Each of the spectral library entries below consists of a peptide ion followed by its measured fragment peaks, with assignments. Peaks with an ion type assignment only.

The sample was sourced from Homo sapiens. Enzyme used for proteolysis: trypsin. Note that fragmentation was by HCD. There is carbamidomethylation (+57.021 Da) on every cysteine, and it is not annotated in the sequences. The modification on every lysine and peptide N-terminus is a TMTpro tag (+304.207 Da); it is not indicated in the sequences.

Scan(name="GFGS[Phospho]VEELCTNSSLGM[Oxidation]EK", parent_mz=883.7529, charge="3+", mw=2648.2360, mzs=[202.082, 216.097, 241.081, 259.092, 262.085, 274.121, 305.213, 362.234, 376.128, 451.318, 481.308, 509.303, 562.350, 566.324, 580.361, 635.345, 663.397, 720.418, 727.395, 734.413, 784.416, 833.502, 863.455, 897.501, 920.534, 961.432, 984.533, 992.497, 1007.567, 1071.563, 1090.473, 1105.581, 1121.609, 1185.616, 1203.558, 1265.610, 1286.652, 1363.586], intensities=[12, 9, 8, 18, 9, 7, 16, 15, 9, 70, 7, 23, 9, 18, 60, 53, 19, 87, 21, 82, 100, 29, 53, 26, 16, 32, 20, 85, 14, 16, 73, 54, 7, 8, 44, 15, 8, 11], label=["int. NS", "int. TN", "int. EE-H2O", "int. EE", "int. CT", "int. LC", "intact tag", "b1", "int. CTN", "y1", "a2", "b2", "y2-H2O", "b3", "y2", "b4-H3PO4", "y3-CH4SO", "y4-CH4SO", "y3", "b5-H3PO4", "y4", "y5-CH4SO", "b6-H3PO4", "y5", "y6-CH4SO", "b6", "y6", "b7-H3PO4", "y7-CH4SO", "y7", "b7", "b8-H3PO4", "y8-CH4SO", "y8", "b8", "b9-H3PO4", "y9", "b9"])
Probability correct: 99%

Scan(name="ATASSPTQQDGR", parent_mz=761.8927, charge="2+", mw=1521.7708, mzs=[158.092, 175.119, 215.114, 232.140, 305.213, 347.166, 348.256, 376.250, 455.224, 477.297, 548.334, 570.249, 617.355, 635.365, 704.388, 722.397, 752.886, 784.355, 801.381, 888.410, 920.497, 958.420, 975.444, 1046.480, 1147.529, 1291.636], intensities=[23, 31, 10, 100, 15, 9, 10, 34, 7, 20, 13, 11, 7, 16, 15, 34, 12, 8, 34, 9, 6, 6, 20, 20, 32, 21], label=["y1-NH3", "y1", "y2-NH3", "y2", "intact tag", "y3", "a1", "b1", "int. PTQQ", "b2", "b3", "int. PTQQD", "b4-H2O", "b4", "b5-H2O", "b5", "parent-H2O^2", "y7-NH3", "y7", "y8", "b7", "y9-NH3", "y9", "y10", "y11", "b10"])
Probability correct: 99%

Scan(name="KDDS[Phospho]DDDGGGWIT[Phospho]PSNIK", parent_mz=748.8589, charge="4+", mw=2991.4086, mzs=[157.097, 159.091, 167.081, 185.091, 281.124, 299.134, 305.213, 426.774, 431.768, 451.318, 473.286, 484.287, 518.798, 529.828, 564.402, 576.311, 625.299, 633.824, 678.444, 682.810, 691.337, 724.362, 724.613, 724.864, 740.325, 765.476, 776.869, 797.346, 825.858, 862.528, 869.909, 918.897, 926.449, 945.565, 964.432, 966.438, 975.438, 1016.958], intensities=[9, 65, 7, 8, 6, 11, 11, 9, 20, 100, 23, 11, 5, 9, 33, 7, 7, 8, 32, 6, 14, 6, 15, 8, 13, 29, 40, 8, 39, 20, 16, 25, 5, 12, 5, 9, 5, 15], label=["int. PS-CO", "W immonium", "int. PS-H2O", "int. PS", "int. PSN-H2O", "int. PSN", "intact tag", "b2^2", "y5^2", "y1", "y6-H3PO4^2", "b3^2", "b4-H3PO4^2", "y7-H3PO4^2", "y2", "b5-H3PO4^2", "b5^2", "b6-H3PO4^2", "y3", "b6^2", "b7-H3PO4^2", "parent-H3PO4^4", "parent-H3PO4^4 iso1", "parent-H3PO4^4 iso2", "b7^2", "y4", "b10-H3PO4^2", "b9^2", "b10^2", "y5", "b11-H3PO4^2", "b11^2", "b12-H3PO4^2", "y6-H3PO4", "y15-H3PO4^2", "b12-H2O^2", "b12^2", "b13-H3PO4^2"])
Probability correct: 99%

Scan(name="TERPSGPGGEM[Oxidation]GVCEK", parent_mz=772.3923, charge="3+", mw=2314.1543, mzs=[305.213, 406.261, 451.318, 535.303, 580.360, 636.827, 674.378, 691.403, 710.347, 722.379, 740.391, 751.057, 766.387, 788.389, 839.458, 858.459, 896.480, 915.483, 979.521, 1244.653, 1272.645, 1511.773], intensities=[5, 2, 9, 4, 5, 5, 7, 3, 2, 5, 11, 100, 4, 2, 2, 2, 5, 3, 2, 3, 3, 2], label=["intact tag", "b1", "y1", "b2", "y2", "b10^2", "b3-NH3", "b3", "b11^2", "y3-H2O", "y3", "parent-CH4SO^3", "parent-H2O^3", "b13^2", "y4", "b5-NH3", "y5", "b6-NH3", "y6-CH4SO", "a10", "b10", "b13-CH4SO"])
Probability correct: 99%